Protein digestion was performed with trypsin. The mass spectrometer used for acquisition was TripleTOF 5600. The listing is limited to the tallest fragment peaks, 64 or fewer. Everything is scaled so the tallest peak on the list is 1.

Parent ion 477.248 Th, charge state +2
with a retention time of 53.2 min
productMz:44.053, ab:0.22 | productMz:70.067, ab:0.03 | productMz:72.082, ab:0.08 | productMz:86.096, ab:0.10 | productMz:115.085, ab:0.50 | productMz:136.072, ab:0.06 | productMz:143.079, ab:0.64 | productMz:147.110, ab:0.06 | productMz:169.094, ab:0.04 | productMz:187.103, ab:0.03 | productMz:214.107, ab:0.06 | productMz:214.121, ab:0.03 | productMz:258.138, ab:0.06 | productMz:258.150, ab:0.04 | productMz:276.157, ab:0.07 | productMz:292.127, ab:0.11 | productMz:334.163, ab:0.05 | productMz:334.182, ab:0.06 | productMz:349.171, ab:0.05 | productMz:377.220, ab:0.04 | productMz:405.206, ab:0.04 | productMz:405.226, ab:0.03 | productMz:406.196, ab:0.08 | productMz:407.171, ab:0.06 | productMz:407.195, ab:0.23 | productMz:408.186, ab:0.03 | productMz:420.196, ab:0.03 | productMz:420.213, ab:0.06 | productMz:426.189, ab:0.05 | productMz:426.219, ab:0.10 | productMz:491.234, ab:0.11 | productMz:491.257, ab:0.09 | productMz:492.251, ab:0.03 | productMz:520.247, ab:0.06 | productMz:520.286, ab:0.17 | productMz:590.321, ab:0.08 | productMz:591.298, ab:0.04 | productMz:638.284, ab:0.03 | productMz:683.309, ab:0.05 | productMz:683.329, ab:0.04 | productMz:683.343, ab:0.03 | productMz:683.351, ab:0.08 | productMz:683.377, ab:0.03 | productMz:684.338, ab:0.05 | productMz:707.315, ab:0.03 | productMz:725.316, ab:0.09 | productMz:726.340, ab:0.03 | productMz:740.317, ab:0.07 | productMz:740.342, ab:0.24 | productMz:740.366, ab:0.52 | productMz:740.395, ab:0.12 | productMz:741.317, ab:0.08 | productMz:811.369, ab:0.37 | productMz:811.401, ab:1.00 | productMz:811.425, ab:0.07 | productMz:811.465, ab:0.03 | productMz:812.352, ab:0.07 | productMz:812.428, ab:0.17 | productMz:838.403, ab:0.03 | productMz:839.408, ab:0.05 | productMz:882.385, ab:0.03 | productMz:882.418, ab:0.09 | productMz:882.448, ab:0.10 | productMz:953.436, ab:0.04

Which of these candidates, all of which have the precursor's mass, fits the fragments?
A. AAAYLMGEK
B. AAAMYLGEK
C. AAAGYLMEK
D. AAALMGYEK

The answer is C. Totals of matched b and y ions: 8 for A, 8 for B, 11 for C and 8 for D.

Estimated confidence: firm, 99%
Fragment annotation: y7 811.401, b2 143.079, y6 740.366, a2 115.085, y3 407.195, y4 520.286, int(AGY) 292.127, Imm-L/I 86.096, y8 882.448, y7++ 406.196, y2 276.157, y1 147.110, int(GYL) 334.182, y2-H2O 258.150, int(AGYL) 405.206, b3 214.121, y5 683.343